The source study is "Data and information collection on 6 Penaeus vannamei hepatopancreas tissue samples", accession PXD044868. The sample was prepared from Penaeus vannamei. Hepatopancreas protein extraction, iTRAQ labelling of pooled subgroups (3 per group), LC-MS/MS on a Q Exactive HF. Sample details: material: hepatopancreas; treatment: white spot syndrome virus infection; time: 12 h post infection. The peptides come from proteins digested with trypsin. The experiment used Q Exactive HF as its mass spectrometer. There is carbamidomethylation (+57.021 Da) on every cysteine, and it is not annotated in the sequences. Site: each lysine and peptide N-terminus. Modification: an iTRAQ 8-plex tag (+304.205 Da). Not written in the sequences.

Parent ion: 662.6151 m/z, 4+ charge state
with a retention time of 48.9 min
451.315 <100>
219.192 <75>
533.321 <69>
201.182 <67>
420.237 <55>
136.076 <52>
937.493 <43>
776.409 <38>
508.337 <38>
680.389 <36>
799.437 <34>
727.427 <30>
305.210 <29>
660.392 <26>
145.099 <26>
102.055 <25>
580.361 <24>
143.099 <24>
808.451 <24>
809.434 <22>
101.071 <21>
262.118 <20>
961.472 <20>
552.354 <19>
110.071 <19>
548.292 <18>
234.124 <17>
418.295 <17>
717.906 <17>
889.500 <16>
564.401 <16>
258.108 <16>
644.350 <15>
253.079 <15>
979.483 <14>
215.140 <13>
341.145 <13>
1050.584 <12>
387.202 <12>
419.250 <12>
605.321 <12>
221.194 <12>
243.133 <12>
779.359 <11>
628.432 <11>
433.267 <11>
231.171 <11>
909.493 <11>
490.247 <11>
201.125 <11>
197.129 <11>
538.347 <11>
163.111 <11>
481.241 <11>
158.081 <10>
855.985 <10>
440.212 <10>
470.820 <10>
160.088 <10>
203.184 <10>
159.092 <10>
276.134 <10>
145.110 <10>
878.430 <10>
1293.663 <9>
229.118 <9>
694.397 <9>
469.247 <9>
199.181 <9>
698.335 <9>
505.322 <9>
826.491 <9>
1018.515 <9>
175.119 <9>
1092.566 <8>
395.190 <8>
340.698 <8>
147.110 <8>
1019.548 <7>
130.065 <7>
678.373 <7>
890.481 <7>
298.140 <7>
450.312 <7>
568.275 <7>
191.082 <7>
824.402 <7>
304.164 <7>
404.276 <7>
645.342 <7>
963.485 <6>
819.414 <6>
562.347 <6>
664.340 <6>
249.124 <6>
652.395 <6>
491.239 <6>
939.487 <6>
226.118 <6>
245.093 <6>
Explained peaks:
y1 +K 451.315
y2 +G 508.337
y3++ +K 470.820
y4++ +Y 552.354
y6++ +SE 660.392
y7++ +D 717.906
y8++ +Y 799.437
y9++ +I 855.985
b1 +D 420.237
b2 +I 533.321
b3 +F 680.389
b4 +Q 808.451
b5 +E 937.493
b6 +I 1050.584
a2 505.322
a3 652.395
a5 909.493
imm. Q 101.071
imm. E 102.055
imm. Y 136.076
whole tag 305.210
Putative IDs:
- DIFQEIYDSEYKGK (prob. 0.99)
Modified residues: only the fixed ones
Molecular formula: C100[13C]21H187N26[15N]3O36
Explained intensity: 38%
Bond coverage: 12 of 13
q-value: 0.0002
Species: Penaeus vannamei
Precursor neutral mass: 2646.431 Da